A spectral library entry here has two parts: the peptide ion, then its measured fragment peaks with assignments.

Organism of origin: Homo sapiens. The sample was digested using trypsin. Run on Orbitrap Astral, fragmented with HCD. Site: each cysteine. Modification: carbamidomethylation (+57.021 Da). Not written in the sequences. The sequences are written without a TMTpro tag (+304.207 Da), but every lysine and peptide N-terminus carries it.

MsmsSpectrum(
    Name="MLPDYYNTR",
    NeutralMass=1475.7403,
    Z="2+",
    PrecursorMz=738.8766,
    mz_array=[110.071,112.086,136.076,158.092,175.119,213.087,216.097,230.169,259.139,276.165,299.137,305.213,323.230,348.188,356.155,373.181,376.150,390.208,408.257,434.257,436.254,442.157,489.232,511.219,512.293,519.220,536.244,539.211,549.340,553.270,623.851,653.254,716.334,720.826,727.397,729.866,730.843,733.056,733.159,733.461,733.560,761.419,768.040,772.553,813.616,822.098,851.430,911.383,911.425,924.481,928.412,1041.500,1171.109,1228.331,1299.594,1302.607,1303.602,1304.596,1314.630,1315.610,1316.613,1318.621,1321.631,1347.624],
    intensity_array=[16.2,8.4,37.5,3.7,20.9,8.4,4.0,9.2,5.9,4.1,3.4,5.3,3.8,3.5,5.4,12.6,11.1,5.0,15.0,3.7,35.2,3.5,4.9,6.1,4.1,4.1,5.6,5.7,25.0,7.5,3.5,6.2,100.0,7.1,5.1,4.7,5.9,3.6,5.8,10.4,8.8,38.5,4.4,4.0,3.9,5.6,3.6,7.4,4.0,6.5,26.2,9.7,3.8,4.1,7.9,4.9,6.2,11.8,4.1,29.9,38.2,19.1,33.1,3.5],
    label=["","Imm-R-NH3","Imm-Y","y1-NH3","y1","PD internal","NT internal","","y2-NH3","y2","","whole tag","","","","y3-NH3","PDY internal","y3","a1","","b1","DYY internal","LPDY internal","","","","y4-NH3","PDYY internal","b2","y4","","PDYYN internal","y5","","","prec-H2O²⁺","","","","","","b4","","","","","","y7-NH3","","b5","y7","y8","","","","","","","","","","","",""]
)
Probability correct: 0.99

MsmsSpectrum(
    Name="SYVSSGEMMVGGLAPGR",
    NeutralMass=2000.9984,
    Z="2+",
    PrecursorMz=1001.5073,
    mz_array=[110.071,175.120,179.170,223.154,230.170,232.142,233.179,305.214,312.165,329.193,392.246,400.231,401.178,418.297,507.757,527.318,537.298,543.277,555.311,627.357,654.377,657.290,679.832,723.408,726.424,741.414,749.821,757.994,766.283,787.876,794.467,813.408,901.085,928.500,980.335,983.503,988.498,992.498,993.992,1014.505,1055.480,1064.968,1117.554,1145.543,1261.596,1272.721,1276.600,1348.634,1429.713,1436.506,1455.748,1489.691,1500.677,1551.821,1610.297,1610.776,1697.801,1770.820,1772.826,1822.535,1840.883,1841.865,1844.894,1846.893],
    intensity_array=[5.1,7.9,4.2,4.2,7.9,4.8,7.0,12.1,13.6,32.2,26.1,12.4,4.5,11.5,4.7,11.0,4.4,4.2,29.5,16.2,14.2,5.0,6.7,6.2,5.2,7.4,4.4,6.2,4.3,5.3,9.3,4.4,6.9,4.7,7.0,7.4,12.3,10.8,16.0,6.7,4.7,5.5,11.8,5.5,13.1,9.2,12.8,47.2,4.8,8.3,4.5,7.9,5.3,5.0,5.6,16.9,4.8,6.2,12.7,4.8,38.7,100.0,6.8,50.2],
    label=["","y1","","","","y2","","whole tag","y3-NH3","y3","b1","y4","","","","a2","b2-H2O","","b2","y7","b3","","","b4-H2O","y8","b4","","","","","","","","","","","y10","prec-H2O²⁺","","b7","","","y11","b8","y13","","b9","y14","y15-H2O","","","b12","","","","y16","","","","","","","",""]
)
Probability correct: 0.99